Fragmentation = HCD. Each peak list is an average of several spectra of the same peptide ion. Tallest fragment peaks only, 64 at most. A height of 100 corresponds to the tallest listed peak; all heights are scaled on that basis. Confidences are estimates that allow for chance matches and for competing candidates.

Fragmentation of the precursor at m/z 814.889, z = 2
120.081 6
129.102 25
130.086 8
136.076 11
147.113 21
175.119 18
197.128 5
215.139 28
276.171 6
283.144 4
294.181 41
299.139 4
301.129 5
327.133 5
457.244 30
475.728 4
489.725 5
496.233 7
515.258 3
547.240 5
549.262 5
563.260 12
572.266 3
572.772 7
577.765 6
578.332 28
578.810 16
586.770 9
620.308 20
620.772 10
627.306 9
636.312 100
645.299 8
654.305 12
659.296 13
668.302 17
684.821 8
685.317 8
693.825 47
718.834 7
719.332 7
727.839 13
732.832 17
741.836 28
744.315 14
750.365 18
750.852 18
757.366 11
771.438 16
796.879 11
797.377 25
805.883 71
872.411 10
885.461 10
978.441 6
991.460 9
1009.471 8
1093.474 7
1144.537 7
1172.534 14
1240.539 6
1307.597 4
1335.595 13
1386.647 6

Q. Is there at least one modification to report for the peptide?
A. Yes. What should be reported: deamidation on N3.

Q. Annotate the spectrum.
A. 147.113 y1 +K, 294.181 y2 +F, 457.244 y3 +Y, 620.308 y4 +Y, 757.366 y5 +H, 885.461 y6 +K, 636.312 y9++ +DRD, 1386.647 y10 +N[+0.9840], 693.825 y10++, 750.365 y11++ +I, 744.315 b6, 872.411 b7 +K, 1009.471 b8 +H, 1172.534 b9 +Y, 586.770 b9++, 1335.595 b10 +Y, 668.302 b10++, 741.836 b11++ +F, 129.102 y1-H2O, 130.086 y1-NH3, 276.171 y2-H2O, 627.306 y9-H2O++, 684.821 y10-H2O++, 685.317 y10-NH3++, 991.460 b8-H2O, 496.233 b8-H2O++, 577.765 b9-H2O++, 659.296 b10-H2O++, 732.832 b11-H2O++, 215.139 a2, 1144.537 a9, 1307.597 a10, 805.883 prec-H2O++, 299.139 YY-CO internal, 301.129 HY internal, 327.133 YY internal, 515.258 DRDK internal, 120.081 immonium F, 136.076 immonium Y

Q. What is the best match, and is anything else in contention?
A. EIN[+0.9840]DRDKHYYFK
Confidence: near certain, 99%
Also possible: none in contention

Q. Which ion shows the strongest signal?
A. The signal at m/z 636.312 corresponds to y9++, namely the last 9 residues (DRDKHYYFK), charge 2+.

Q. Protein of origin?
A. Galactoside O-acetyltransferase (lacA, P07464), residues 184 to 195.

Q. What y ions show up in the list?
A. y1, y2, y3, y4, y5, y6, y9, y10 and y11.

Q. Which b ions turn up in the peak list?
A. b6, b7, b8, b9, b10 and b11.